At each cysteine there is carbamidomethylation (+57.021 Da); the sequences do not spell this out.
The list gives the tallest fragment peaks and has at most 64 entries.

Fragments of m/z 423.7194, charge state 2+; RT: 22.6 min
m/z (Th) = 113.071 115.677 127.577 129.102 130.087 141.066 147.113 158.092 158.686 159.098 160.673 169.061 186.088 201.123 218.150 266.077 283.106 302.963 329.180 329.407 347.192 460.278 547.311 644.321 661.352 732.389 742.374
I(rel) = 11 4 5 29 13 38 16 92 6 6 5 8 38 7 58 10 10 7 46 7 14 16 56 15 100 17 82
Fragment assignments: y1 +K 147.113, y2 +A 218.150, y3 +E 347.192, y4 +L 460.278, y5 +S 547.311, y6 +N 661.352, y7 +A 732.389, b2 +NA 186.088, y1-H2O 129.102, y1-NH3 130.087, y2-NH3 201.123, y3-H2O 329.180, y6-NH3 644.321, b2-NH3 169.061, b3-NH3 283.106, a2 158.092, a2 M+1 159.098
Putative peptide: NANSLEAK
Confidence in the match: near certain, 99%
Next best: none close
Monoisotopic mass: 845.4243 Da
Explained intensity: 75%
Backbone bonds with an ion: 7 of 7
Neutral mass: 845.424 Da
Order not fixed by the main ion series: none

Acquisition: Organism of origin: Homo sapiens. The proteins underwent trypsin digestion. Which fragmentation method? HCD.